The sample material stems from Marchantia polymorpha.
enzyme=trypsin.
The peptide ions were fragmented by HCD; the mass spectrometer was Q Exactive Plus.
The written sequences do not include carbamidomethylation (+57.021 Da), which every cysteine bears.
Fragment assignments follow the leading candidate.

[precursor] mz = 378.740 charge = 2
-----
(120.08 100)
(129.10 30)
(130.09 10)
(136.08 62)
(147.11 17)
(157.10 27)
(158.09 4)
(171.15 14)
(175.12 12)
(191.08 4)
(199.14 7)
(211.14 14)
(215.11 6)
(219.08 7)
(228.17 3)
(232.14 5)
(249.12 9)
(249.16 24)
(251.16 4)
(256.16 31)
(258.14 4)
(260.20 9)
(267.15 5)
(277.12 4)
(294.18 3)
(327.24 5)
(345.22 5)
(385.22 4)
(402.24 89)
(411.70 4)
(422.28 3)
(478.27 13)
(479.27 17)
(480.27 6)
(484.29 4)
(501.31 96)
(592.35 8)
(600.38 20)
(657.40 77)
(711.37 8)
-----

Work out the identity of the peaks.
y(1) at 175.12; y(2) at 232.14; y(3) at 345.22; y(4) at 402.24; y(5) at 501.31; y(5)^2+ at 251.16; y(6) at 600.38; y(7) at 657.40; b(2) at 157.10; b(3) at 256.16; y(1)-NH3 at 158.09; y(2)-NH3 at 215.11; y(4)-NH3 at 385.22; y(5)-NH3 at 484.29; a(2) at 129.10; a(3) at 228.17; VV-CO internal at 171.15; VV internal at 199.14

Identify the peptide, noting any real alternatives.
VGVVGLGR
ID confidence: 99%

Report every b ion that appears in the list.
b2 and b3.

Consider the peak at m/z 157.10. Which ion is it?
You are looking at b(2) at m/z 157.10, which corresponds to the first 2 residues (VG), charge 1+.